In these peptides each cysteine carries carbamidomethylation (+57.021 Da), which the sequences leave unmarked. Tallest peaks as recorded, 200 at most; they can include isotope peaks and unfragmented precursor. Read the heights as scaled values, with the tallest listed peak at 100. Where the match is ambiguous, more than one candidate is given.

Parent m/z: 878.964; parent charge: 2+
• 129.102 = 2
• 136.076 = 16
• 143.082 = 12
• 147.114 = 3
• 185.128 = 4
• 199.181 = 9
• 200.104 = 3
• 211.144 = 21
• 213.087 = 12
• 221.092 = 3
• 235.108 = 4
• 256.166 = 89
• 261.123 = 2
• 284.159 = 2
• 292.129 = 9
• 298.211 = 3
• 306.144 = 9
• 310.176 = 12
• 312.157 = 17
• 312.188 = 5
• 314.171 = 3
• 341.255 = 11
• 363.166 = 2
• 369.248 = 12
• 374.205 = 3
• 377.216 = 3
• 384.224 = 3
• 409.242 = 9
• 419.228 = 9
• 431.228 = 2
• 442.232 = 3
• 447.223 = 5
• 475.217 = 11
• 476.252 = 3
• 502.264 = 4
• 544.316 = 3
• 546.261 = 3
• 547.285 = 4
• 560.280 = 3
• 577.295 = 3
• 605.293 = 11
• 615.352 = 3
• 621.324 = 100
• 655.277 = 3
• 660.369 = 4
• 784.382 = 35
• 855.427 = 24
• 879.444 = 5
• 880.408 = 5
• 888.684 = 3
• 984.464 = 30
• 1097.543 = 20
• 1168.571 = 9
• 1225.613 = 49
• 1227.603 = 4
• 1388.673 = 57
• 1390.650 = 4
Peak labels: 129.102 -> y1-H2O | 136.076 -> Y immonium | 143.082 -> b2 | 147.114 -> y1 | 185.128 -> int(AL) | 213.087 -> int(PD) | 221.092 -> int(YG) | 235.108 -> int(AY) | 256.166 -> b3 | 261.123 -> int(YP) | 292.129 -> int(YGA) | 298.211 -> int(ALI) | 310.176 -> y2 | 312.157 -> int(PDV) | 314.171 -> int(ALE) | 341.255 -> a4 | 369.248 -> b4 | 409.242 -> y3 | 475.217 -> int(YPDV) | 621.324 -> y5 | 660.369 -> b7 | 784.382 -> y6 | 855.427 -> y7 | 984.464 -> y8 | 1097.543 -> y9 | 1168.571 -> y10 | 1225.613 -> y11 | 1388.673 -> y12
Candidate sequences: {"AALIYGALEAYPDVYK": 0.99}
Matched intensity: 80%; Precursor neutral mass: 1755.913 Da

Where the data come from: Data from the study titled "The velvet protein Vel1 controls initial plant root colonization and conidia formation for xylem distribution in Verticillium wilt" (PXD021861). The sample analysed here came from Verticillium dahliae JR2. Experimental condition: strain: JR2; material: mycelium; medium: potato dextrose medium; time: 72 h growth; extract: GFP-Trap affinity pull-down. Enzyme: trypsin. Tandem mass spectra were obtained on Q Exactive HF. The software merged each recognised isotope cluster into one peak at charge 1.